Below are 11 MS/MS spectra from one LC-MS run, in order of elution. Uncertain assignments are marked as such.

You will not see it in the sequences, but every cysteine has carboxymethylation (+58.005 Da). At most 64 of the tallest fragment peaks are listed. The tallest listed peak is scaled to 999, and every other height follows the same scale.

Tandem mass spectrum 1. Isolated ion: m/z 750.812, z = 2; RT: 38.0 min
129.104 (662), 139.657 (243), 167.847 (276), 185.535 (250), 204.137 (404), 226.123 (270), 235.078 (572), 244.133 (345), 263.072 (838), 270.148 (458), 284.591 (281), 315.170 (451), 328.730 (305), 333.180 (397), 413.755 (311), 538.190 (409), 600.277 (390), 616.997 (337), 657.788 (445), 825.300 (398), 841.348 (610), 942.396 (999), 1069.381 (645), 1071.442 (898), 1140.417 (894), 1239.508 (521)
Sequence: ADDKETCFAEEGK
Conf.: 99%
Explained peaks:
- y1-H2O, 129.104
- y2, 204.137
- y3-H2O, 315.170
- y3, 333.180
- y10^2, 600.277
- y11^2, 657.788
- y7, 841.348
- y8, 942.396
- y9, 1071.442

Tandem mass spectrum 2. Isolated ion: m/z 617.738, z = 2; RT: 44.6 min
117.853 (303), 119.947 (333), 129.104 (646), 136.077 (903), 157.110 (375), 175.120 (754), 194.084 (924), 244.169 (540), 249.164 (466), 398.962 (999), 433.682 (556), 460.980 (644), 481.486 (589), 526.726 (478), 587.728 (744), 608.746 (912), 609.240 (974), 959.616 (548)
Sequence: not identified

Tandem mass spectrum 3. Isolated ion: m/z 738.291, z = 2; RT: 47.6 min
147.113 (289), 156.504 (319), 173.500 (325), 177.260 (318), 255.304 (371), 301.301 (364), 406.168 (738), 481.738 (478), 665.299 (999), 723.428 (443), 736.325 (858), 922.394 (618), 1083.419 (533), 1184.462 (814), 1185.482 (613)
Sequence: QYTCGEAPDYDR
Conf.: 90%
Explained peaks:
- y5, 665.299
- y6, 736.325
- y8, 922.394
- y9, 1083.419
- y10, 1184.462

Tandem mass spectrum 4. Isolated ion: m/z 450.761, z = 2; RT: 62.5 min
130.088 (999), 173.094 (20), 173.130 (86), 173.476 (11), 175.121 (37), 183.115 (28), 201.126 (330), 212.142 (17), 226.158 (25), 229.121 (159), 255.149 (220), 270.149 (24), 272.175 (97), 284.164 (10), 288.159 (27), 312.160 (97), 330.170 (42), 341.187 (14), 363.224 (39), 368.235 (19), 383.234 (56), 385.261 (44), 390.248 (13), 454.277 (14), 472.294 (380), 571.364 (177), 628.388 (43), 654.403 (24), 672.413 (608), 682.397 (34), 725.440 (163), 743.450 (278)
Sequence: IDTVLSPR
Conf.: 60%
Explained peaks:
- y1, 175.121
- a2, 201.126
- b2, 229.121
- y2-NH3, 255.149
- y2, 272.175
- b3-H2O, 312.160
- b3, 330.170
- y4, 472.294
- y5, 571.364
- y6-H2O, 654.403
- y6, 672.413

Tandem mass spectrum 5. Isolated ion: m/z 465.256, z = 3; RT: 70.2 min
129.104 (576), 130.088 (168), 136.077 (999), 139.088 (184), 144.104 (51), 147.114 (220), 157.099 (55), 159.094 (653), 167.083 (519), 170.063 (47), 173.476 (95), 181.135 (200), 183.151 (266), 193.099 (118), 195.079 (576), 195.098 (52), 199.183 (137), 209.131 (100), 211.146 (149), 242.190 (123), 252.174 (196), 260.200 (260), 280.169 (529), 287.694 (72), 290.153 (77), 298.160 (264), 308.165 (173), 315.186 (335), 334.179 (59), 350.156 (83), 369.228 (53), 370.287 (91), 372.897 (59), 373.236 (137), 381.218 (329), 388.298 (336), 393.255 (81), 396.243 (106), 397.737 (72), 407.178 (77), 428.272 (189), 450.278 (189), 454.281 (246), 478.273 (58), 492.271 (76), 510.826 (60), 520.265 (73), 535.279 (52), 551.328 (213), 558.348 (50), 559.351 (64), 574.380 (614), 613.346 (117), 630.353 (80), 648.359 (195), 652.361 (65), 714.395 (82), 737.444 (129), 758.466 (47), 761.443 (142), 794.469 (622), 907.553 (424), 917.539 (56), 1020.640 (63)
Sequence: (ac)-M(ox)SPILGYWKIK
Conf.: 99%
Explained peaks:
- y1-H2O, 129.104
- y1-NH3, 130.088
- immonium Y, 136.077
- y1, 147.114
- immonium W, 159.094
- internal PI-CO, 183.151
- internal PI, 211.146
- y2-H2O, 242.190
- y2, 260.200
- y4^2, 287.694
- internal WK, 315.186
- internal LGY, 334.179
- internal YW, 350.156
- y5^2, 369.228
- y3-H2O, 370.287
- y9^3, 373.236
- y3, 388.298
- y6^2, 397.737
- internal GYW, 407.178
- internal WKI, 428.272
- y7^2, 454.281
- y8^2, 510.826
- internal LGYW, 520.265
- internal GYWK, 535.279
- y9^2, 559.351
- y4, 574.380
- y5, 737.444
- y6, 794.469
- y7, 907.553
- y8, 1020.640

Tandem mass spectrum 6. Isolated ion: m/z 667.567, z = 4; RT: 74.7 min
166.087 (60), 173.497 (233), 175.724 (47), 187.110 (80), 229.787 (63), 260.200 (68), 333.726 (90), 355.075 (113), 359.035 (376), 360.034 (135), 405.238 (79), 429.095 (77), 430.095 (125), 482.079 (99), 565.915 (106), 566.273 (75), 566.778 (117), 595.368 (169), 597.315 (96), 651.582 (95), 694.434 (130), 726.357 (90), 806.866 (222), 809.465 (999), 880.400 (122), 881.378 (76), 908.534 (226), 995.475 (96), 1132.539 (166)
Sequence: LVRPEVDVM(ox)CTAFHDNEETFLK
Conf.: 90%
Explained peaks:
- y2, 260.200
- b7^2, 405.238
- y9^2, 566.778
- b5, 595.368
- b6, 694.434
- y12^2, 726.357
- y13^2, 806.866
- b7, 809.465
- b8, 908.534
- y8, 995.475
- y9, 1132.539

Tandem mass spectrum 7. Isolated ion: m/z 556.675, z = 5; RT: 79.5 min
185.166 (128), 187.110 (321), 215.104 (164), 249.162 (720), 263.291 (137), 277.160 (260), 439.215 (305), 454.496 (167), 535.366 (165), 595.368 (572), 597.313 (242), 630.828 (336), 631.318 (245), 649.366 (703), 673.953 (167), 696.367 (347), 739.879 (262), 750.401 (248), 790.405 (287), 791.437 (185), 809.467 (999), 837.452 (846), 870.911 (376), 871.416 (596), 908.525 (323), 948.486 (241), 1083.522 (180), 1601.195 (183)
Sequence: LVRPEVDVMCTAFHDNEETFLKK
Conf.: 90%
Explained peaks:
- a2, 185.166
- y4, 535.366
- b5, 595.368
- y10^2, 630.828
- y12^2, 739.879
- y13^2, 790.405
- b7-H2O, 791.437
- b7, 809.467
- y14^2, 870.911
- y14^2 M+1, 871.416
- b8, 908.525

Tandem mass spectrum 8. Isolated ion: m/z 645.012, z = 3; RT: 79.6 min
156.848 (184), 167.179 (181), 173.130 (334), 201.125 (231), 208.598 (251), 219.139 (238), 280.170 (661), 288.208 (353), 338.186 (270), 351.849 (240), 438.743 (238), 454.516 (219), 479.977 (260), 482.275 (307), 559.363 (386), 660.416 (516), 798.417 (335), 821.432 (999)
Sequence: SLHTLFGDKLCTVATLR
Conf.: 90%
Explained peaks:
- a2, 173.130
- b2, 201.125
- y2, 288.208
- b3, 338.186
- y5, 559.363
- y6, 660.416
- y7, 821.432

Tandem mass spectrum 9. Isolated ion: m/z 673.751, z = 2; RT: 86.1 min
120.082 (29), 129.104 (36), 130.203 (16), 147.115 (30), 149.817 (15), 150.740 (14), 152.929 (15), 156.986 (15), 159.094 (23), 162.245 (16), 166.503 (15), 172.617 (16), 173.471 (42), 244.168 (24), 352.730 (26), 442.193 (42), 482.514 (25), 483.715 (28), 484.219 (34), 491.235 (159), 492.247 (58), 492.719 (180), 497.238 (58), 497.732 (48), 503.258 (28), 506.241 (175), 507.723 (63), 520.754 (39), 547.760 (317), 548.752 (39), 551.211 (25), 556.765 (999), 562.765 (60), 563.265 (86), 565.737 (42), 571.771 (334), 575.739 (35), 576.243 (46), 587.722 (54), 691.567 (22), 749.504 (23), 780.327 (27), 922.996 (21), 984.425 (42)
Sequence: no confident match

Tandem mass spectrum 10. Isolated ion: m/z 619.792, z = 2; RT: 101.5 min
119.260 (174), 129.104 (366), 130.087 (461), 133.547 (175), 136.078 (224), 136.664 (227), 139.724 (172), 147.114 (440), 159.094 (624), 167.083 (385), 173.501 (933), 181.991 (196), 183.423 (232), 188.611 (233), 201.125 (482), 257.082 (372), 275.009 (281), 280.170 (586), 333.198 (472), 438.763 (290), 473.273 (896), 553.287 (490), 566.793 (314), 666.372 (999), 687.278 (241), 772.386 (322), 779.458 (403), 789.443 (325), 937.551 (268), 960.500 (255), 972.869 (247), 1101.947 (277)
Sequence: none found

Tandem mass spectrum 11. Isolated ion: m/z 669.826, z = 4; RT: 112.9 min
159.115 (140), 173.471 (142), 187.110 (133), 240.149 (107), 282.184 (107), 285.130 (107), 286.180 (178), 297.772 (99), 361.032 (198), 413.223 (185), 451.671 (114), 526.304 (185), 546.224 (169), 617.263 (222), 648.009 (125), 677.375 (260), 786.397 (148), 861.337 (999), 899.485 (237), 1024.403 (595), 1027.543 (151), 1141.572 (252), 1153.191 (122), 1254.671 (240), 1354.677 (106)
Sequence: RMPCAEDYLSVVLNQLCVLHEK
Conf.: 90%
Explained peaks:
- internal SV-CO, 159.115
- internal SV, 187.110
- internal SVV, 286.180
- y3, 413.223
- y4, 526.304
- b4, 546.224
- b5, 617.263
- y11^2, 677.375
- y6, 786.397
- b7, 861.337
- y7, 899.485
- b8, 1024.403
- y8, 1027.543
- y10, 1254.671

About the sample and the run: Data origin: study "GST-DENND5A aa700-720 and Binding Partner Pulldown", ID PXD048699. The sample was obtained from Rattus norvegicus. Affinity pull-down from embryonic rat brain lysate using a GST-fusion of a DENND5A fragment (amino acids 700-720) to identify its binding partners, such as MUPP1 and PALS1. Protease used: trypsin. Data were collected on Orbitrap Fusion.